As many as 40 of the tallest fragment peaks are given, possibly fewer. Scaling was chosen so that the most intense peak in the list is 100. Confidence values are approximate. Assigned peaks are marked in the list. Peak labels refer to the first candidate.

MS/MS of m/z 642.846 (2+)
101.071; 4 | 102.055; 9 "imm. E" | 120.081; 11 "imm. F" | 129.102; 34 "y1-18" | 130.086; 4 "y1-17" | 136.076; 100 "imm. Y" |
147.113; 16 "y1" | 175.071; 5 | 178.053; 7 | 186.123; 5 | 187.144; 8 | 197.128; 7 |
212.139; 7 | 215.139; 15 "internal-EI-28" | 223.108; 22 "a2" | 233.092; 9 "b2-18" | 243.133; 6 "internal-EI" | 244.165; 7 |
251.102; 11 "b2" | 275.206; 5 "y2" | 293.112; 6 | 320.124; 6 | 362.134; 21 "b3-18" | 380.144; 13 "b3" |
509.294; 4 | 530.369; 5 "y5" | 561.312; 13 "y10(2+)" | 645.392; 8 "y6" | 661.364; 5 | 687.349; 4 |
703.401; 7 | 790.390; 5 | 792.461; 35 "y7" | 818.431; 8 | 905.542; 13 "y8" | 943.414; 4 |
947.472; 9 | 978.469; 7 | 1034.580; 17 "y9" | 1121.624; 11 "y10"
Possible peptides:
#1 YSEIFDAALKK [high]
Calculated monoisotopic mass: 1283.6762 Da | Cleavages seen: 8 of 10 | Order taken from the database: A7-L9

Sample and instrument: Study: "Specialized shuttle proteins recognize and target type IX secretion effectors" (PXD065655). The sample originates from Flavobacterium johnsoniae. The sample was digested using trypsin. What were the spectra measured on? Q Exactive Plus. The software merged each recognised isotope cluster into one peak at charge 1.